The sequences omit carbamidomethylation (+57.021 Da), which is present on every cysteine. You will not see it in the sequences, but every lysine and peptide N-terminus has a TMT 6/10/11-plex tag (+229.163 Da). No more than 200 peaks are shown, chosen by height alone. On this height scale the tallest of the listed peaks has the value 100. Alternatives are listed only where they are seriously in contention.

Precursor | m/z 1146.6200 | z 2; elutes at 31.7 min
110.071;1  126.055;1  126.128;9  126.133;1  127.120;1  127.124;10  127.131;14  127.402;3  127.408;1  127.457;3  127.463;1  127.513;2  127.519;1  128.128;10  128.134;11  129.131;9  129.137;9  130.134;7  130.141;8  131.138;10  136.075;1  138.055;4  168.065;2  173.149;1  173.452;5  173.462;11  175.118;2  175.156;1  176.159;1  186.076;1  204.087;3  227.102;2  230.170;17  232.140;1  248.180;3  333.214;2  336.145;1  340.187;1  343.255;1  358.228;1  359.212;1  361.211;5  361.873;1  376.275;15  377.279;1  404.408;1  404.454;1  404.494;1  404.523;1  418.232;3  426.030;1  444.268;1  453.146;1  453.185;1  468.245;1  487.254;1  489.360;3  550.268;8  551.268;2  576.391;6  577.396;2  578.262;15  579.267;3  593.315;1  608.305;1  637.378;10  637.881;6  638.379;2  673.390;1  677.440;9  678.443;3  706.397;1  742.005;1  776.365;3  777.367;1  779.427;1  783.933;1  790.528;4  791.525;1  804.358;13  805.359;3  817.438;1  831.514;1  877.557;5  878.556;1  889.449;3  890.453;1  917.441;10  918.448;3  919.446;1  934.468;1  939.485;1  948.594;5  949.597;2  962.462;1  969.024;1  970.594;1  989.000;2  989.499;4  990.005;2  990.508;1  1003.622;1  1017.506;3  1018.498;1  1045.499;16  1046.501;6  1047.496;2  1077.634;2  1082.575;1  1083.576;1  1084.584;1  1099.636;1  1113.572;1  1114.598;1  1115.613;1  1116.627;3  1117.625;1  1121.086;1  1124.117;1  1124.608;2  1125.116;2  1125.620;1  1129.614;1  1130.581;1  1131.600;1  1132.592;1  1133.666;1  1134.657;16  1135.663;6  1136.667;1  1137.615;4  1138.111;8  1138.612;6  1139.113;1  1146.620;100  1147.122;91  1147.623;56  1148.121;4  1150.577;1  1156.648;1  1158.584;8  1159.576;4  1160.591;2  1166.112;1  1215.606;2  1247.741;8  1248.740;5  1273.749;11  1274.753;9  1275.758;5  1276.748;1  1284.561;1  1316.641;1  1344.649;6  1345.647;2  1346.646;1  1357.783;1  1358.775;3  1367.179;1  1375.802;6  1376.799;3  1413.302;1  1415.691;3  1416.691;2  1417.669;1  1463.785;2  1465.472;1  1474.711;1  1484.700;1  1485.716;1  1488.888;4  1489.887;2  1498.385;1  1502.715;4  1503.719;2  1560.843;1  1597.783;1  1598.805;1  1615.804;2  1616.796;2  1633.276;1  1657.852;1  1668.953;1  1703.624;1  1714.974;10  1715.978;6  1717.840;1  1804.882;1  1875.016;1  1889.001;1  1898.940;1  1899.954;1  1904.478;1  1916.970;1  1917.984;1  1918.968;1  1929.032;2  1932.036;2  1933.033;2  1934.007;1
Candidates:
* MGCPELQIGEASITSLK (confidence 99%)
Mods: only the fixed ones; Chemical formula: C93[13C]8H172N22[15N]2O31S2; Calculated mass: 2291.2271 Da; Precursor mass error: -0.7 ppm; Share of listed intensity explained: 79%; Backbone bonds with an ion: 15 of 16; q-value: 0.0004; Precursor neutral mass: 2291.225 Da; Order taken from the database: P4-E5
Peak identities:
1146.620  p^2+
1147.122  p^2+ M+1
1147.623  p^2+ M+2
230.170  cleaved tag
1045.499  b7
1134.657  y9
376.275  y1
578.262  b3
127.131  tag reporter
804.358  b5
128.134  tag reporter
128.128  tag reporter
127.124  tag reporter
917.441  b6
131.138  tag reporter
1714.974  y14
129.137  tag reporter
126.128  tag reporter
677.440  y4
129.131  tag reporter
1247.741  y10
1138.111  p-NH3^2+
130.141  tag reporter
1158.584  b8
550.268  a3
130.134  tag reporter
1344.649  b10
1046.501  b7 M+1
576.391  y3
1138.612  p-NH3^2+ M+1
1135.663  y9 M+1
1715.978  y14 M+1
1375.802  y11
948.594  y7
877.557  y6
1248.740  y10 M+1
361.211  b1
1488.888  y12
1137.615  p-H2O^2+
1148.121  p^2+ M+3
790.528  y5
1502.715  b12
1376.799  y11 M+1
805.359  b5 M+1
489.360  y2
579.267  b3 M+1
918.448  b6 M+1
1415.691  b11
889.449  a6
776.365  a5
1017.506  a7
418.232  b2
678.443  y4 M+1
1358.775  y11-NH3
1077.634  y8
949.597  y7 M+1
1345.647  b10 M+1
1215.606  b9
333.214  a1
1615.804  b13
1416.691  b11 M+1
1489.887  y12 M+1
1933.033  y16 M+1
1503.719  b12 M+1
1932.036  y16
577.396  y3 M+1
551.268  a3 M+1
1047.496  b7 M+2
227.102  internal-PE
1616.796  b13 M+1
1485.716  b12-H2O M+1
1899.954  b16-NH3
377.279  y1 M+1
1916.970  b16
468.245  internal-PELQ
890.453  a6 M+1
1139.113  p-NH3^2+ M+2
1346.646  b10 M+2
919.446  b6 M+2
878.556  y6 M+1
1484.700  b12-H2O
126.133  tag reporter
777.367  a5 M+1
1597.783  b13-H2O
1875.016  y15
1357.783  y11-H2O
1136.667  y9 M+2
340.187  internal-PEL
1898.940  b16-H2O
1917.984  b16 M+1
791.525  y5 M+1
127.120  tag reporter

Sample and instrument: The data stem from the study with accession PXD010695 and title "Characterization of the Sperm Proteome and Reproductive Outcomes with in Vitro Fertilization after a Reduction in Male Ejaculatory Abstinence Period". The sample derives from Homo sapiens. Sperm proteins digested with trypsin; label-free LC-MS/MS proteomics and analysis of lysine modifications (trimethyl, butyryl, propionyl, malonyl). Sample details: material: sperm from semen; clinical group: normal. Digestion enzyme: trypsin. The peptide ions were fragmented by HCD; the mass spectrometer was Orbitrap Fusion.